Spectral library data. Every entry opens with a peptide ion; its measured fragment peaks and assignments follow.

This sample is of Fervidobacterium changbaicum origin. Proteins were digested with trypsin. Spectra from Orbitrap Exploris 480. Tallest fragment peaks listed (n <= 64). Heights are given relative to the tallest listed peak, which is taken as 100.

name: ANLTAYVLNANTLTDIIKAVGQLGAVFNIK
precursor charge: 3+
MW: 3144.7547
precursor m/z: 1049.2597
mz=136.076 int=3.6 = imm(Y)
mz=147.113 int=3.2 = y1
mz=169.060 int=4.7 = b2-17
mz=186.087 int=27.4 = b2
mz=215.138 int=4.0 = int LT
mz=226.552 int=100.0
mz=229.545 int=3.4
mz=260.193 int=3.0 = y2
mz=274.521 int=3.1
mz=299.172 int=9.7 = b3
mz=340.165 int=4.6
mz=365.177 int=5.1
mz=374.238 int=3.8 = y3
mz=382.209 int=7.7 = b4-18
mz=400.220 int=7.5 = b4
mz=436.218 int=4.5
mz=453.245 int=6.9 = b5-18
mz=471.254 int=5.8 = b5
mz=497.393 int=3.5
mz=521.307 int=9.3 = y4
mz=617.299 int=5.7 = b6-17
mz=620.368 int=3.9 = y5
mz=634.324 int=4.1 = b6
mz=716.366 int=6.9 = b7-17
mz=748.433 int=9.9 = y7
mz=861.518 int=6.9 = y8
mz=1046.599 int=17.4 = y10
mz=1058.617 int=5.0
mz=1093.644 int=5.8 = y21(2+)
mz=1094.630 int=6.6
mz=1145.676 int=5.3 = y11
mz=1150.651 int=11.0 = y22(2+)
mz=1198.676 int=6.7 = y23-17(2+)
mz=1207.203 int=16.4 = y23(2+)
mz=1216.709 int=11.3 = y12
mz=1256.719 int=7.4 = y24(2+)
mz=1257.238 int=10.1
mz=1338.276 int=10.4 = y25(2+)
mz=1339.247 int=7.6
mz=1344.799 int=11.1 = y13
mz=1373.774 int=3.9 = y26(2+)
mz=1374.255 int=4.4
mz=1424.790 int=4.5
mz=1457.896 int=4.8 = y14
mz=1570.949 int=4.3 = y15
mz=1786.993 int=4.8
mz=1788.031 int=6.4
mz=2993.020 int=3.6
Probability correct: 99%

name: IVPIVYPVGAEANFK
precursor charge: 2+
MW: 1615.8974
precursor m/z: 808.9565
mz=120.081 int=12.9 = imm(F)
mz=129.102 int=4.8 = y1-18
mz=133.043 int=3.6
mz=136.076 int=6.4 = imm(Y)
mz=143.118 int=3.7
mz=161.092 int=4.4
mz=163.072 int=4.7
mz=171.114 int=4.3
mz=183.149 int=90.3 = int PI-28
mz=185.165 int=19.7 = a2
mz=189.088 int=11.6
mz=197.129 int=4.4 = int VP
mz=201.124 int=5.6
mz=211.144 int=98.3 = int PI
mz=213.160 int=12.5 = b2
mz=226.553 int=40.1
mz=228.137 int=3.3
mz=229.156 int=5.9
mz=235.144 int=3.5
mz=242.151 int=3.1
mz=246.110 int=3.2
mz=248.071 int=3.3
mz=264.118 int=12.2
mz=294.181 int=6.2 = y2
mz=310.212 int=77.9 = b3
mz=312.191 int=7.7
mz=392.226 int=2.9
mz=408.221 int=4.8 = y3
mz=423.296 int=7.1 = b4
mz=445.281 int=11.0
mz=454.233 int=5.2 = int PVGAE
mz=466.747 int=6.0 = y9(2+)
mz=473.276 int=9.9 = int PIVY
mz=474.255 int=25.5
mz=479.260 int=8.2 = y4
mz=481.275 int=4.4
mz=531.269 int=4.1
mz=548.280 int=5.6 = y10(2+)
mz=583.347 int=3.4
mz=584.758 int=4.6
mz=593.772 int=3.4
mz=629.280 int=3.2
mz=639.309 int=5.1
mz=679.345 int=3.2 = y6
mz=703.377 int=3.4
mz=709.822 int=3.6
mz=736.357 int=17.6 = y7
mz=775.378 int=3.8
mz=786.371 int=5.6
mz=823.356 int=3.4
mz=835.432 int=7.6 = y8
mz=915.464 int=7.2 = y9-17
mz=932.484 int=100.0 = y9
mz=934.475 int=6.0
mz=1015.464 int=3.0
mz=1044.502 int=4.4
mz=1078.514 int=4.4 = y10-17
mz=1085.483 int=4.3
mz=1095.548 int=49.3 = y10
mz=1097.538 int=3.4
mz=1194.612 int=32.3 = y11
mz=1196.654 int=4.3
mz=1307.694 int=5.6 = y12
mz=1404.756 int=11.4 = y13
Probability correct: 99%

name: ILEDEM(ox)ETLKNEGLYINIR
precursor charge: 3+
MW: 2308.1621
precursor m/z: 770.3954
mz=120.080 int=24.9
mz=129.102 int=33.2
mz=133.043 int=19.1
mz=136.075 int=26.8 = imm(Y)
mz=173.128 int=10.0
mz=175.119 int=19.7 = y1
mz=199.106 int=8.8
mz=199.180 int=86.2 = a2
mz=201.122 int=17.6
mz=211.144 int=11.4
mz=226.532 int=38.6
mz=226.563 int=100.0
mz=227.175 int=44.3 = b2
mz=229.154 int=67.1
mz=243.133 int=10.9
mz=244.090 int=7.7
mz=272.071 int=13.0
mz=276.099 int=10.7
mz=370.119 int=9.1
mz=495.565 int=9.1
mz=515.330 int=14.9 = y4
mz=531.267 int=16.3
mz=603.139 int=11.5
mz=610.344 int=12.8 = y10(2+)
mz=678.390 int=19.7 = y5
mz=753.875 int=9.3
mz=848.500 int=24.3 = y7
mz=887.969 int=12.2
mz=945.491 int=17.0
mz=977.518 int=23.0
mz=977.986 int=18.9
mz=978.501 int=16.6
mz=1001.017 int=10.7
mz=1001.483 int=15.6
mz=1009.996 int=25.2
mz=1011.492 int=10.5 = b17(2+)
mz=1019.427 int=8.9
mz=1027.427 int=10.6
mz=1028.411 int=9.6
mz=1032.973 int=8.7
mz=1033.496 int=15.0 = y17-17(2+)
mz=1033.964 int=15.4
mz=1041.996 int=24.6 = y17(2+)
mz=1067.071 int=11.3
mz=1067.558 int=11.3
mz=1091.583 int=34.4 = y9
mz=1219.698 int=16.7
mz=1332.773 int=15.4 = y11
mz=1693.022 int=8.9
Probability correct: 99%

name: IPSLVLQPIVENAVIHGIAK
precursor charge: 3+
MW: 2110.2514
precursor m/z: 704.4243
mz=120.081 int=34.7
mz=129.102 int=33.6 = y1-18
mz=130.050 int=11.3
mz=130.086 int=10.9 = y1-17
mz=131.117 int=11.0
mz=136.075 int=23.9
mz=145.770 int=11.8
mz=147.112 int=11.4 = y1
mz=157.133 int=17.7
mz=171.115 int=14.0
mz=183.149 int=52.0 = a2
mz=200.139 int=26.7 = y2-18
mz=211.144 int=30.8 = b2
mz=218.149 int=21.6 = y2
mz=226.564 int=100.0
mz=228.134 int=20.4
mz=242.148 int=18.0 = int GIA
mz=298.175 int=30.4 = b3
mz=397.242 int=15.1 = int PSLV
mz=525.314 int=12.3 = y5
mz=574.089 int=11.4
mz=614.390 int=11.4
mz=623.408 int=14.5 = b6
mz=638.390 int=34.3 = y6
mz=646.341 int=38.2
mz=647.357 int=13.3
mz=737.477 int=11.6 = y7
mz=751.471 int=29.2 = b7
mz=759.431 int=24.3
mz=786.478 int=38.3
mz=856.483 int=14.5
mz=922.555 int=22.8 = y9
mz=923.545 int=12.7
mz=1051.601 int=13.5 = y10
mz=1113.565 int=17.0
mz=1150.654 int=19.7 = y11
mz=1360.789 int=24.0 = y13
Probability correct: 99%

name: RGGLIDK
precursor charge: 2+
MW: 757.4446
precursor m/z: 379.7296
mz=120.081 int=2.9
mz=129.102 int=100.0 = y1-18
mz=130.066 int=2.7
mz=130.086 int=38.7 = y1-17
mz=136.076 int=4.6
mz=139.087 int=8.5
mz=143.118 int=5.6
mz=147.113 int=42.2 = y1
mz=155.081 int=2.5
mz=157.108 int=3.0
mz=157.134 int=2.9
mz=158.092 int=3.0
mz=159.091 int=8.8
mz=170.061 int=3.3
mz=171.113 int=2.4
mz=175.119 int=17.5
mz=187.144 int=4.6
mz=197.128 int=2.4
mz=209.092 int=3.0
mz=215.140 int=2.9
mz=226.119 int=9.1
mz=226.553 int=12.8
mz=227.102 int=2.6
mz=244.130 int=4.7 = y2-18
mz=245.114 int=4.7 = y2-17
mz=255.146 int=3.3
mz=262.140 int=21.2 = y2
mz=267.862 int=2.8
mz=270.161 int=4.7
mz=272.172 int=3.1
mz=279.660 int=3.0
mz=288.203 int=2.6
mz=298.155 int=3.5
mz=307.141 int=2.3
mz=312.167 int=4.8
mz=315.183 int=2.3
mz=329.193 int=76.0
mz=339.215 int=2.7
mz=356.240 int=12.7 = a4
mz=367.209 int=3.4 = b4-17
mz=370.174 int=2.6
mz=370.725 int=3.7 = prec-18(2+)
mz=371.179 int=11.0
mz=371.237 int=2.8
mz=371.690 int=4.1
mz=384.236 int=38.5 = b4
mz=402.233 int=3.3
mz=421.258 int=2.4
mz=427.196 int=3.5
mz=434.219 int=2.7
mz=444.220 int=28.2
mz=469.325 int=31.8 = a5
mz=497.321 int=23.5 = b5
mz=533.276 int=4.6
mz=540.363 int=11.0
mz=545.337 int=3.5
mz=546.247 int=3.1
mz=587.323 int=3.7
mz=595.324 int=6.4 = b6-17
mz=612.347 int=41.3 = b6
mz=629.370 int=4.0
mz=630.295 int=62.9
mz=640.288 int=4.2
mz=647.301 int=2.9
Probability correct: 99%